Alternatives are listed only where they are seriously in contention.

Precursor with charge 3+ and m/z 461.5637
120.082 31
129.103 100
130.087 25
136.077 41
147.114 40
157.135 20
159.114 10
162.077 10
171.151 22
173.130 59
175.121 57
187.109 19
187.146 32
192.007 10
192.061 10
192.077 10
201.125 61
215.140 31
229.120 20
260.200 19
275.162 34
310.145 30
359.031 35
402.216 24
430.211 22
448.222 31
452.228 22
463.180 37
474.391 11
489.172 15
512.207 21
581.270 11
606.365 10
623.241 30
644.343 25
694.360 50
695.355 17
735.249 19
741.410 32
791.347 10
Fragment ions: y1-H2O at 129.103, y1 at 147.114, b4 at 448.222, imm F at 120.082, y5-NH3 at 623.241, y2 at 310.145, y1-NH3 at 130.087, b6 at 644.343, b4-H2O at 430.211, y4 at 512.207
Rank 1: KFGDPVVQSDM(+31.99)K
Estimated probability: 40%
Observed mass: 1381.669 Da

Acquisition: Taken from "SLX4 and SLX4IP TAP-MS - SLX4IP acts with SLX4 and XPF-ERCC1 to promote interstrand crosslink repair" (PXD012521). Source organism: Homo sapiens. The sample: strain: HEK293T; material: cells; treatment: untreated; extract: tandem affinity purification (streptavidin and S-protein beads). Enzyme: trypsin. Fragmentation by HCD; spectra measured on Q Exactive.